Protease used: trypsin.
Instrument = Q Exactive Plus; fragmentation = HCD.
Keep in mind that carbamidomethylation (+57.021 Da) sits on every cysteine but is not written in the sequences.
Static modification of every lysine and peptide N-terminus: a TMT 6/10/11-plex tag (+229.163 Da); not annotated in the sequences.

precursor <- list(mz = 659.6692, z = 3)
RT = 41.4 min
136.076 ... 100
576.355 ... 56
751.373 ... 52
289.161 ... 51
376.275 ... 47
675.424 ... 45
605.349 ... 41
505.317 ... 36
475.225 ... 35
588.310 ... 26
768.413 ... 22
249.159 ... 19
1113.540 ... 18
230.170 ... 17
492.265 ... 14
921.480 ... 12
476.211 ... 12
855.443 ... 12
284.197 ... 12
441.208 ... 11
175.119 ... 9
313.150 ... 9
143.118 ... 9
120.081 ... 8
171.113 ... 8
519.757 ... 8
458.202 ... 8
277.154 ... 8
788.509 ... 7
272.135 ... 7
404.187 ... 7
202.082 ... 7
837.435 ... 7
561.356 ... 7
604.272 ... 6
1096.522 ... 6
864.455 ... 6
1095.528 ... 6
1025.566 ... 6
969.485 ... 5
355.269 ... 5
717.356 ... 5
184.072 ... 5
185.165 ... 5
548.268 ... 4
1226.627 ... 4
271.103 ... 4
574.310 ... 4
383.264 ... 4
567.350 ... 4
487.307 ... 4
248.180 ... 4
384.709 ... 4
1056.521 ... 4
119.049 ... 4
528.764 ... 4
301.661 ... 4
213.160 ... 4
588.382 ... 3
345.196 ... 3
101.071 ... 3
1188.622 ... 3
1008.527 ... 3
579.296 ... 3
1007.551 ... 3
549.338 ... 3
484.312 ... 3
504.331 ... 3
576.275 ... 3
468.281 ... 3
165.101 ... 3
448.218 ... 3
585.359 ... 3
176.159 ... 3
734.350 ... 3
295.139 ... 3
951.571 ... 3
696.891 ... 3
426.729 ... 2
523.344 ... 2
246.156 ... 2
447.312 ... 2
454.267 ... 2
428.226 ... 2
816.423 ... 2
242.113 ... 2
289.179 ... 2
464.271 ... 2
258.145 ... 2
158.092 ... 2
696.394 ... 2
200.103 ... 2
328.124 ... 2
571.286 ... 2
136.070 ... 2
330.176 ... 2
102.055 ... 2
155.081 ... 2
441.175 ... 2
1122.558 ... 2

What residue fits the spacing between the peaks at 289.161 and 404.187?
Measured gap 115.026 versus residue mass 115.027: a match to aspartate (D).

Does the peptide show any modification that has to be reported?
No modifications to list.

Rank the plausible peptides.
  DFIYSNSGIYIADNR - firm, 99%

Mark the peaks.
- imm(F), 120.08
- imm(Y), 136.08
- GI-CO internal, 143.12
- y1-NH3, 158.09
- GI internal, 171.11
- y1, 175.12
- SN-H2O internal, 184.07
- SN internal, 202.08
- tag ion, 230.17
- IY-CO internal, 249.16
- SGI internal, 258.15
- y2-NH3, 272.14
- IY internal, 277.15
- y2, 289.16
- b1, 345.20
- y3, 404.19
- y4-NH3, 458.20
- a2, 464.27
- y4, 475.23
- b2, 492.27
- y5-NH3, 571.29
- y5, 588.31
- b3, 605.35
- y6-NH3, 734.35
- y6, 751.37
- b4, 768.41
- b5-H2O, 837.44
- b5, 855.44
- y7, 864.46
- y8, 921.48
- b6, 969.49
- b7, 1056.52
- b8-H2O, 1095.53
- b8-NH3, 1096.52
- b8, 1113.54
- y10, 1122.56
- b9, 1226.63